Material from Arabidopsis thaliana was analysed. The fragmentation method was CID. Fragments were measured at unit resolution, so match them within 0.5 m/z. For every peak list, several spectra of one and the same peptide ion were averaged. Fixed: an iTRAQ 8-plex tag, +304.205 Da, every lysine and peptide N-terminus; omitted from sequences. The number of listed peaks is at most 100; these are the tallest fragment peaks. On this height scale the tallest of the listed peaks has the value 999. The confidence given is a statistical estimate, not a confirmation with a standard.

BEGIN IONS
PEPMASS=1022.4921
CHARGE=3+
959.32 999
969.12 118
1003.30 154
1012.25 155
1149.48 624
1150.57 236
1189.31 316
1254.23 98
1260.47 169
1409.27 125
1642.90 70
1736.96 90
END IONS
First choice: NIMENPAWYTQYTPYQ[+0.9840]AEISQGR
Posterior probability: 30%
Other possibilities: NIMENPAWYTQYTPYQAEISQ[+0.9840]GR (prob. 25%)
Localization is not certain.
Fragment assignments (top candidate): 959.32 [b(13)^2], 1003.30 [b(6)], 1149.48 [y(10)], 1150.57 [y(10) iso1], 1189.31 [b(17)^2], 1260.47 [b(8)], 1642.90 [y(14)]